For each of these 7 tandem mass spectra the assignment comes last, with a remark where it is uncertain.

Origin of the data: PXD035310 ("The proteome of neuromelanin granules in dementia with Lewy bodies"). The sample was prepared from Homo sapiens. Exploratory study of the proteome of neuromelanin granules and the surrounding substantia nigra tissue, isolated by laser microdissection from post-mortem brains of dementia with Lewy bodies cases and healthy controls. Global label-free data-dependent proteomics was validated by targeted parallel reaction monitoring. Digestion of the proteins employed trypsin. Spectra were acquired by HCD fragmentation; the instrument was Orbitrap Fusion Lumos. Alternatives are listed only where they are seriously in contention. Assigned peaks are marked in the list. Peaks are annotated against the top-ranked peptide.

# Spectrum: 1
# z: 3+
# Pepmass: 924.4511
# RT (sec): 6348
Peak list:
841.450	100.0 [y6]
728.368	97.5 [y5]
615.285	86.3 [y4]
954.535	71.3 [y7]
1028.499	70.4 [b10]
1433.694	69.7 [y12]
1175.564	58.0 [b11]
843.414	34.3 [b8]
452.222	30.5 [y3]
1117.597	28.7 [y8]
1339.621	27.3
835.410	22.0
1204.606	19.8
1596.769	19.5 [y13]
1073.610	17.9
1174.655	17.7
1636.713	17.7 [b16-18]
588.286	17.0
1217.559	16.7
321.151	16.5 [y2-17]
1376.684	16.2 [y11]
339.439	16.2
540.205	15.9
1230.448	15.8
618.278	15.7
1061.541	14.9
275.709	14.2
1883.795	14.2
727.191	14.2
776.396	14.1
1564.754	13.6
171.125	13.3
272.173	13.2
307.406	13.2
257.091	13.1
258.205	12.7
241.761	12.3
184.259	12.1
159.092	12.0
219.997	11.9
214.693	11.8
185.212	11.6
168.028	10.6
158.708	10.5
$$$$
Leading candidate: VPVDPATYGQFYGGDSYIILYNYR, 90%
PTMs: none
Explained intensity: 62%

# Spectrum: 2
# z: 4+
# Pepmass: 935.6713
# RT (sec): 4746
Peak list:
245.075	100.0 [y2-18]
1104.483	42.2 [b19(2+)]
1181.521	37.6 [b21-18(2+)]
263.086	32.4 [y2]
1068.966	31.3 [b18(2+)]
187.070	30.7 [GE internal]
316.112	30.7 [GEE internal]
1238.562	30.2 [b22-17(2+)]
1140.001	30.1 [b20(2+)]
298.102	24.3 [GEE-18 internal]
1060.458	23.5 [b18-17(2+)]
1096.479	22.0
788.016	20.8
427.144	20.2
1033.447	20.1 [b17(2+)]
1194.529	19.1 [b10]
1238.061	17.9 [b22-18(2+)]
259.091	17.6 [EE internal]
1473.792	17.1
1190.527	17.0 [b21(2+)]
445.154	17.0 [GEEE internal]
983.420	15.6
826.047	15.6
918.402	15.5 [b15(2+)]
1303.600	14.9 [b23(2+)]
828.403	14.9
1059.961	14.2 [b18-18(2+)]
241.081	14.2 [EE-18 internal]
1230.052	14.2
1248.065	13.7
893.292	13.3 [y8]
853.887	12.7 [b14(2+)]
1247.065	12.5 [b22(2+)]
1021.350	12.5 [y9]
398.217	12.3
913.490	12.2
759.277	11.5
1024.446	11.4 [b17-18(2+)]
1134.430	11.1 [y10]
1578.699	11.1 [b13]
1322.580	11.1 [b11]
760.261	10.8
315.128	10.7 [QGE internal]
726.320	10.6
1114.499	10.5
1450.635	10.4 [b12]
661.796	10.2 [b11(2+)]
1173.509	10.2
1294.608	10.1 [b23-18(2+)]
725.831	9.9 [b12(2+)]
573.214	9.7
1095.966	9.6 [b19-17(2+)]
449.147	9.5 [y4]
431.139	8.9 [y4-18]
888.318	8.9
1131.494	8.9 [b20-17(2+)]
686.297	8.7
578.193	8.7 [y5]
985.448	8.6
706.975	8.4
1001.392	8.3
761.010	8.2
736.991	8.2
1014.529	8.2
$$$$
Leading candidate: AAC[+57.0215]EQLHQQQQQQQEETAAATLLLQGEEEGEED, 99%
PTMs: carbamidomethylation on C3
Explained intensity: 71%

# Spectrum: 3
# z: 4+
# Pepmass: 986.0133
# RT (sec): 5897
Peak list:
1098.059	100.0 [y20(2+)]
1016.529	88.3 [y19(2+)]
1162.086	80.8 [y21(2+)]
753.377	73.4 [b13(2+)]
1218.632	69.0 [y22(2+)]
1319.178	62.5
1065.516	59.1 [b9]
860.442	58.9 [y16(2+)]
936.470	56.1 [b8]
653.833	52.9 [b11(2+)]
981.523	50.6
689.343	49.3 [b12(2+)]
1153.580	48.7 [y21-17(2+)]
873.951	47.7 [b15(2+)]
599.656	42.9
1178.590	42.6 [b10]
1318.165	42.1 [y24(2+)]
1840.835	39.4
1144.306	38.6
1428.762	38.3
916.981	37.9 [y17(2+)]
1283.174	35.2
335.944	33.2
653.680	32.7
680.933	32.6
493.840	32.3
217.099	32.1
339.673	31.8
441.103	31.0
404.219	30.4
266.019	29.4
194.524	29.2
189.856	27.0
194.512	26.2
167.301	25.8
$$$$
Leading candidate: KVHEEEIAELQAQIQYAQISVEM[+15.9949]DVTKPDLSAALK, 90%
PTMs: oxidation on M23
Explained intensity: 56%

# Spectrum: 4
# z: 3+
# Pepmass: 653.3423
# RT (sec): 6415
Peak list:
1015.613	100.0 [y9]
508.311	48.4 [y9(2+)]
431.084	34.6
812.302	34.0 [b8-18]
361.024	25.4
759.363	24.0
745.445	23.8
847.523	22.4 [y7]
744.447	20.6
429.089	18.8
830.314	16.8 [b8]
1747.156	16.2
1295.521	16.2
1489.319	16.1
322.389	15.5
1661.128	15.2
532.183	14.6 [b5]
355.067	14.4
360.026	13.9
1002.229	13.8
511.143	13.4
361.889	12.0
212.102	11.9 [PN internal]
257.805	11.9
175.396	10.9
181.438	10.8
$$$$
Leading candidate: EGDETPNSIPADIVFIIK, 60% or none of these, 40%

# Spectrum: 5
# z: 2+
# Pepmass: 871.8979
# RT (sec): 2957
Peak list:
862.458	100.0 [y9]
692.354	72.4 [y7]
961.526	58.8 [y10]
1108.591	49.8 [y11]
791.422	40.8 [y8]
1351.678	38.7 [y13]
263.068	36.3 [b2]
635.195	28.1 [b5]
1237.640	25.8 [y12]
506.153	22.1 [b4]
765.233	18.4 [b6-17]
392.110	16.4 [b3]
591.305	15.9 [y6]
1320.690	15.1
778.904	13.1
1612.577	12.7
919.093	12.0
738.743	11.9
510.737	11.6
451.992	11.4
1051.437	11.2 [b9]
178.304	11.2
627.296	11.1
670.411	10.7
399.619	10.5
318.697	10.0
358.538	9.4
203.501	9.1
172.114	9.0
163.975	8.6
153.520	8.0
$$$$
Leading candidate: M[+15.9949]DENEFVAVTSTNAAK, 99%
PTMs: oxidation on M1
Explained intensity: 74%

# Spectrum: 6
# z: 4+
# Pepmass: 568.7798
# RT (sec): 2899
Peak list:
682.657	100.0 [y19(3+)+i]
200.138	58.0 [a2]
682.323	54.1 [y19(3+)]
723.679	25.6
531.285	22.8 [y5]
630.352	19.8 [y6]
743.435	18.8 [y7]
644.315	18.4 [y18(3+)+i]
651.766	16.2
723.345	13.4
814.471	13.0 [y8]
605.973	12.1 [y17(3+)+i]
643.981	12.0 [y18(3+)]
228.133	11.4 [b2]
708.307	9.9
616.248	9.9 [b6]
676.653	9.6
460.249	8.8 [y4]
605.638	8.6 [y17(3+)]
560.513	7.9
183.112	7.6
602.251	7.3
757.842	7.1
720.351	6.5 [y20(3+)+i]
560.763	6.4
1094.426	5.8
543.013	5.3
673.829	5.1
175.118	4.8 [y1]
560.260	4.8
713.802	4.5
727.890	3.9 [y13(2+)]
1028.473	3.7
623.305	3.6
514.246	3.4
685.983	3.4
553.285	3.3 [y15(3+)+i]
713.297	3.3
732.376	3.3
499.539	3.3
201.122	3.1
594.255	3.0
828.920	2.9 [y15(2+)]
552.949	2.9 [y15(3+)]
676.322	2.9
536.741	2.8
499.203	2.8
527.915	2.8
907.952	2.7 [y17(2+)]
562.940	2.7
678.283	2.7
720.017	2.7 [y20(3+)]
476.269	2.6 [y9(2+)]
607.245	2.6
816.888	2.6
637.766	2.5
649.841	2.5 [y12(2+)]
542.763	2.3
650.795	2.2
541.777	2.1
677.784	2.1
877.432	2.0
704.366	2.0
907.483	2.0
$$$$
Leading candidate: NIDDGTSDRPYSHALVAGIDR, 99%
PTMs: none
Explained intensity: 66%

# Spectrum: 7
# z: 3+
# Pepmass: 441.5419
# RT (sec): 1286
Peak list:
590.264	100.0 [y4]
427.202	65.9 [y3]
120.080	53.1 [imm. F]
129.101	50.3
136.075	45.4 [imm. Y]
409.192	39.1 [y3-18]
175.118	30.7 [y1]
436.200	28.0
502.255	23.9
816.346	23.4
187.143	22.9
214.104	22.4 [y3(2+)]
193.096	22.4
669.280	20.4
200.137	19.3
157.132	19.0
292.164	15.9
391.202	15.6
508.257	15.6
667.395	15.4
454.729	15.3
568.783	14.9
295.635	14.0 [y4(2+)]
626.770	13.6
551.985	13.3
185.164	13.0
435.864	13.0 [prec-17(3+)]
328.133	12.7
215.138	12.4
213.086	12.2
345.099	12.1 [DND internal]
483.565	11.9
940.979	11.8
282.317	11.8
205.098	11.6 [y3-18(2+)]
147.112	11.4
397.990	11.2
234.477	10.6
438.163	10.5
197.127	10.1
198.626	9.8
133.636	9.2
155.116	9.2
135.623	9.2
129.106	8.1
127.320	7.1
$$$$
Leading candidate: KDNDFIYHDR, 40% or none of these, 60%